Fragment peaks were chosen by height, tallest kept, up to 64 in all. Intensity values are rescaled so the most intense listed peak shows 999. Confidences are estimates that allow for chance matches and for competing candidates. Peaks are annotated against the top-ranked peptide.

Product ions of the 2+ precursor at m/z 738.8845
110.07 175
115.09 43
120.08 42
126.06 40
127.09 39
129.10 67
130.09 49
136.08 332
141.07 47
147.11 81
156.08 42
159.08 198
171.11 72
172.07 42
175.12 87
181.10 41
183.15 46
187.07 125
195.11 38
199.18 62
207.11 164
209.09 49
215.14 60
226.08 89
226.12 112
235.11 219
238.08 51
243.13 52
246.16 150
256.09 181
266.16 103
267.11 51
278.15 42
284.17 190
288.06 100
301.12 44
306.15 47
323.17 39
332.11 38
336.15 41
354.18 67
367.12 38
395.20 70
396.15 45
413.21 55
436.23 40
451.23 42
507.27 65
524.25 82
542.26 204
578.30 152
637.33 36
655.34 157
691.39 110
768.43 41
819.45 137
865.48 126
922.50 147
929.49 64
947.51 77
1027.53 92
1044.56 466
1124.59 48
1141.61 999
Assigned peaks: y_1 +R (175.12); y_3 +FN (436.23); y_4 +A (507.27); y_5 +A (578.30); y_6 +I (691.39); y_7 +Q (819.45); y_8 +Q (947.51); y_9 +P (1044.56); y_10 +P (1141.61); b_2 +YA (235.11); b_3 +T (336.15); y_9-NH3 (1027.53); y_10-NH3 (1124.59); a_2 (207.11); int PP (195.11); int PQ (226.12); int PPQ (323.17); int PQQ (354.18); int PPQQ (451.23); immonium F (120.08); immonium Y (136.08)
Proposed sequence: YATPPQQIAAFNR
Confidence: 99%
Theoretical neutral mass: 1475.7521 Da | Mass error: +1.6 ppm | Explained intensity: 49% | Bond coverage: 10 of 12 | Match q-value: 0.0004 | Observed mass: 1475.754 Da

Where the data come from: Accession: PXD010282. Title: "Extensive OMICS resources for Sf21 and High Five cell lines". Organisms in this study: Spodoptera frugiperda and Trichoplusia ni. Proteins were proteolysed with trypsin. The peak lists were processed by MaxQuant, which moves fragments of known charge to their 1+ m/z.